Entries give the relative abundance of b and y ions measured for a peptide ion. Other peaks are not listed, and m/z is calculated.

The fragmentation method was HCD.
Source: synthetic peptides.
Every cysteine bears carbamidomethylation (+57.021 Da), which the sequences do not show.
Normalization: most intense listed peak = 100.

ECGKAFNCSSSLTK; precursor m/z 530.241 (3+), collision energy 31
147.113 = 19 = y1
224.642 = 2 = y4^2+
248.160 = 38 = y2
290.081 = 8 = b2
311.674 = 2 = y6^2+
361.245 = 15 = y3
391.689 = 15 = y7^2+
448.277 = 30 = y4
448.711 = 4 = y8^2+
535.309 = 93 = y5
621.811 = 11 = y11^2+
622.341 = 100 = y6
650.322 = 78 = y12^2+
693.302 = 5 = b6
730.337 = 26 = y13^2+
782.371 = 52 = y7
807.345 = 2 = b7
896.414 = 20 = y8
1043.483 = 8 = y9
1114.520 = 12 = y10

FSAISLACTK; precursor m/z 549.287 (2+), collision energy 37
147.113 = 100 = y1
235.108 = 23 = b2
408.191 = 35 = y3
479.228 = 31 = y4
592.312 = 28 = y5
679.344 = 85 = y6
792.428 = 25 = y7
863.466 = 22 = y8
950.498 = 19 = y9

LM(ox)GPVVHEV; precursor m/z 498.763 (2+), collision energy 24
118.086 = 1 = y1
247.129 = 2 = y2
261.127 = 46 = b2
318.148 = 8 = b3
340.192 = 1 = y6^2+
368.703 = 1 = y7^2+
375.702 = 6 = b7^2+
384.188 = 17 = y3
440.223 = 18 = b8^2+
442.221 = 25 = y8^2+
483.256 = 9 = y4
514.269 = 2 = b5
582.325 = 2 = y5
613.338 = 4 = b6
679.377 = 11 = y6
736.399 = 100 = y7
750.397 = 6 = b7
879.439 = 1 = b8
883.434 = 11 = y8